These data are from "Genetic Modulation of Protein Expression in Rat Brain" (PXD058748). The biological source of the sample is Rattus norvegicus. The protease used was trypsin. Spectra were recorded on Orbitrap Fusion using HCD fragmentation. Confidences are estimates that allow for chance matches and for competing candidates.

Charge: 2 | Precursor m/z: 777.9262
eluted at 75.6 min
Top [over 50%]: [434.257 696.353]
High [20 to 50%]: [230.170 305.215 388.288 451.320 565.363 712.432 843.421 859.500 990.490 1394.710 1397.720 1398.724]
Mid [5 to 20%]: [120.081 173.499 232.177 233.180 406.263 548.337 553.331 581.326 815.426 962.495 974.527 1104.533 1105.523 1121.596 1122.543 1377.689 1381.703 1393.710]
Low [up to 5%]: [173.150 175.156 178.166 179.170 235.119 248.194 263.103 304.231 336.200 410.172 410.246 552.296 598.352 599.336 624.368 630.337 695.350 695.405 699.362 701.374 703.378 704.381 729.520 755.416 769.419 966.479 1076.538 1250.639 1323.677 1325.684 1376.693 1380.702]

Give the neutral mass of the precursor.
1553.838 Da; that is (m/z − 1.00728) times 2.

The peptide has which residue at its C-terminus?
Lysine, written K.

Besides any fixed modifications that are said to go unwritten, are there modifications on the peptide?
Yes. Modification(s): a TMTpro tag on the N-terminus and a TMTpro tag on K7.

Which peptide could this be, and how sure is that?
[+304.2071]-EFDFFNK[+304.2071]
Confidence: 99%

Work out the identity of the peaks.
y1 451.320, y2 565.363, y3 712.432, y4 859.500, y5 974.527, y6 1121.596, b1 434.257, b2 581.326, b3 696.353, b4 843.421, b5 990.490, b6 1104.533, y2-17 548.337, y3-17 695.405, y6-18(2+) 552.296, a1 406.263, a2 553.331, a4 815.426, a5 962.495, a6 1076.538, precursor-17(2+) 769.419, internal FD 263.103, internal FDF 410.172, imm F 120.081, cleaved tag 305.215

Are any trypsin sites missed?
No missed cleavages.

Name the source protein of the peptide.
Phosphatidylinositol 4-kinase alpha (Pi4ka, O08662), residues 1728 to 1734 (not unique: other genes encoding it, 1).